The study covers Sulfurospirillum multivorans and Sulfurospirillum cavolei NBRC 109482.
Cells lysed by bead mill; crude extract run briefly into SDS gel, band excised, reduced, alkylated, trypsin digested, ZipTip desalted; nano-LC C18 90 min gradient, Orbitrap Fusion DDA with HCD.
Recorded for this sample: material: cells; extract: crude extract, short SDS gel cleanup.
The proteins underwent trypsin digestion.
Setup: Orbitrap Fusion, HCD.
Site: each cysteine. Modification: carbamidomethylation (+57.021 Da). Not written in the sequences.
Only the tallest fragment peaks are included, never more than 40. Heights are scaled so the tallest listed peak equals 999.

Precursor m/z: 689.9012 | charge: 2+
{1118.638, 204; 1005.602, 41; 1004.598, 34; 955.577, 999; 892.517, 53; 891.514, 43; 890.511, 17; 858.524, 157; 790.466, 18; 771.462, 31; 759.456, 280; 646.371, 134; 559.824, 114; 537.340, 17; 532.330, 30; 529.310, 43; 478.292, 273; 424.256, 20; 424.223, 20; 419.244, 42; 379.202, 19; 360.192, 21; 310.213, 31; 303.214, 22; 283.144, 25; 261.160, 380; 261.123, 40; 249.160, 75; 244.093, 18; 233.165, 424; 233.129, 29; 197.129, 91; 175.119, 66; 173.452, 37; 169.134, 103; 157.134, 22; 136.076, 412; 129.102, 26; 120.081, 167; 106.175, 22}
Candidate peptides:
1. LFYPVLNIMIR (secure)
Modifications: none
Chemical formula: C67H107N15O14S
Monoisotopic mass: 1377.7843 Da
Error: +2.6 ppm
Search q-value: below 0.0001
Protein: DNA-directed RNA polymerase subunit beta (rpoB, A0AA86AJL6)
Protein's organism: Sulfurospirillum multivorans
Order not shown by the fragments: L1-F2, M9-I10
Matched peaks:
955.577	y8+
233.165	a2+
136.076	immonium Y
261.160	b2+
759.456	y6+
478.292	y8++
1118.638	y9+
120.081	immonium F
858.524	y7+
646.371	y5+
559.824	y9++
169.134	PV-CO internal
197.129	PV internal
175.119	y1+
419.244	y3+
261.123	YP internal
310.213	PVL internal
532.330	y4+
233.129	YP-CO internal
360.192	YPV internal
424.256	PVLN internal
424.223	b3+
537.340	PVLNI internal